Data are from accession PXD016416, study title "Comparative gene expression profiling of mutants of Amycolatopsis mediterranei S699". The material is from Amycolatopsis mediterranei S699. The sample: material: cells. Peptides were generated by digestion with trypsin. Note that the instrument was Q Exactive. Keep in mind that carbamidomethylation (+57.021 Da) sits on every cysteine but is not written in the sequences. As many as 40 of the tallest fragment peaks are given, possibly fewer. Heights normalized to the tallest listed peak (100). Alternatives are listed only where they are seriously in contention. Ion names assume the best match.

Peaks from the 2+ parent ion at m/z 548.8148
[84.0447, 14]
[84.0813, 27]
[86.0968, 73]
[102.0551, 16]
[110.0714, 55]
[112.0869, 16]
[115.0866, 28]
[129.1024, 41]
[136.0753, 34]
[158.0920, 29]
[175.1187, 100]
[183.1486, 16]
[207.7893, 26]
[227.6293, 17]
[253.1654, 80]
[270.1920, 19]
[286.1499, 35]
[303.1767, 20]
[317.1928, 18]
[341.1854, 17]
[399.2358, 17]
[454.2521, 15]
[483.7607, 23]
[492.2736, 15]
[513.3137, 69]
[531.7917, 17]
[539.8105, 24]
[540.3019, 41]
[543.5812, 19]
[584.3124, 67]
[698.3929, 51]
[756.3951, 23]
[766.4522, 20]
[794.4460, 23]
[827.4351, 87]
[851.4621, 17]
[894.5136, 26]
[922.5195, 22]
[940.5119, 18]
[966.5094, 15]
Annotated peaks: y1+ +R (175.1187) | y3+ +GA (303.1767) | y5+ +PI (513.3137) | y7+ +GQ (698.3929) | y8+ +E (827.4351) | y9++ +R (492.2736) | b2+ +LR (270.1920) | b3+ +E (399.2358) | b5+ +GQ (584.3124) | b6++ +P (341.1854) | b7+ +I (794.4460) | b8+ +G (851.4621) | b9+ +A (922.5195) | y1-NH3+ (158.0920) | y3-NH3+ (286.1499) | y9-NH3+ (966.5094) | y9-NH3++ (483.7607) | b2-NH3+ (253.1654) | a7+ (766.4522) | a9+ (894.5136) | p-H2O++ (539.8105) | p-NH3++ (540.3019) | imm. E-H2O (84.0447) | imm. L/I (86.0968) | imm. E (102.0551) | imm. R-NH3 (112.0869)
Rank 1: LREGQPIGAR [0.99]
Modified residues: none | Calculated mass: 1095.6149 Da | Intensity explained: 73% | Protein's organism: Amycolatopsis mediterranei | Observed mass: 1095.615 Da